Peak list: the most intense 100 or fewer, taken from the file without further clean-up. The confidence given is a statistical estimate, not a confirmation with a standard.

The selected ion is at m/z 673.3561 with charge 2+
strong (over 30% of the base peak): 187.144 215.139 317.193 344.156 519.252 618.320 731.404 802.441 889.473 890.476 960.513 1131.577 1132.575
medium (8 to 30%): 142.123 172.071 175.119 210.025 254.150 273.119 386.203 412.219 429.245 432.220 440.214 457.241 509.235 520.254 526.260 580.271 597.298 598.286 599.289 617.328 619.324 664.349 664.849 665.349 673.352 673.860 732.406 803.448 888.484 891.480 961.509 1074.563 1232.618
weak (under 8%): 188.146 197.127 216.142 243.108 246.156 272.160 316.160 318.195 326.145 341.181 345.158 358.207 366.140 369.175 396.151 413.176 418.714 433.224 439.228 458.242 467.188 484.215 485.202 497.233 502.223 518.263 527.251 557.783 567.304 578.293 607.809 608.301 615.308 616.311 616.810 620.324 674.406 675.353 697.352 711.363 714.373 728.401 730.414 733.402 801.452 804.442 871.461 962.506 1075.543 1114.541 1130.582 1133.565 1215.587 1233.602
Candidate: ITGNASAIVSN[Deamidated]AAR, 99%
Modifications: deamidation on N11; Cleavages seen: 13 of 13; From protein: C-phycocyanin beta subunit (cpcB, Q54714); Location: 44-57
Matched peaks: 172.07 (internal GN) | 175.12 (y1) | 187.14 (a2) | 188.15 (a2 13C) | 197.13 (b2-H2O) | 215.14 (b2) | 216.14 (b2 13C) | 243.11 (internal GNA) | 246.16 (y2) | 254.15 (b3-H2O) | 272.16 (b3) | 273.12 (internal TGN) | 317.19 (y3) | 318.20 (y3 13C) | 344.16 (internal TGNA) | 345.16 (internal TGNA 13C) | 358.21 (a4) | 369.18 (b4-NH3) | 386.20 (b4) | 429.25 (a5) | 432.22 (y4) | 433.22 (y4 13C) | 439.23 (b5-H2O) | 440.21 (b5-NH3) | 457.24 (b5) | 458.24 (b5 13C) | 502.22 (y5-NH3) | 519.25 (y5) | 520.25 (y5 13C) | 526.26 (b6-H2O) | 527.25 (b6-NH3) | 557.78 (y12-NH3++) | 597.30 (b7-H2O) | 598.29 (b7-NH3) | 599.29 (b7-NH3 13C) | 607.81 (y13-H2O++) | 608.30 (y13-NH3++) | 615.31 (b7) | 616.31 (b7 13C) | 616.81 (y13++) | 618.32 (y6) | 619.32 (y6 13C) | 620.32 (y6 13C2) | 664.35 (precursor-H2O++) | 664.85 (precursor-NH3++) | 665.35 (precursor-NH3++ 13C) | 673.35 (precursor++) | 673.86 (precursor++ 13C) | 711.36 (b8-NH3) | 714.37 (y7-NH3) | 731.40 (y7) | 732.41 (y7 13C) | 802.44 (y8) | 803.45 (y8 13C) | 871.46 (y9-H2O) | 889.47 (y9) | 890.48 (y9 13C) | 891.48 (y9 13C2) | 960.51 (y10) | 961.51 (y10 13C) | 962.51 (y10 13C2) | 1074.56 (y11) | 1114.54 (y12-NH3) | 1131.58 (y12) | 1132.58 (y12 13C) | 1215.59 (y13-NH3) | 1232.62 (y13)

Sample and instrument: Origin (species): Synechocystis sp. PCC 6803 substr. GT-S. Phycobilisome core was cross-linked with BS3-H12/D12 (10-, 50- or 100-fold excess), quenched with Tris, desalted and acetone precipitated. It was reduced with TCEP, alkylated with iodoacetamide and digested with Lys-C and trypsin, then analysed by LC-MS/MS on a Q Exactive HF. Conditions of this sample: treatment: BS3 chemical cross-linking. Proteolytic enzyme: trypsin. Instrument for these spectra: Q Exactive HF.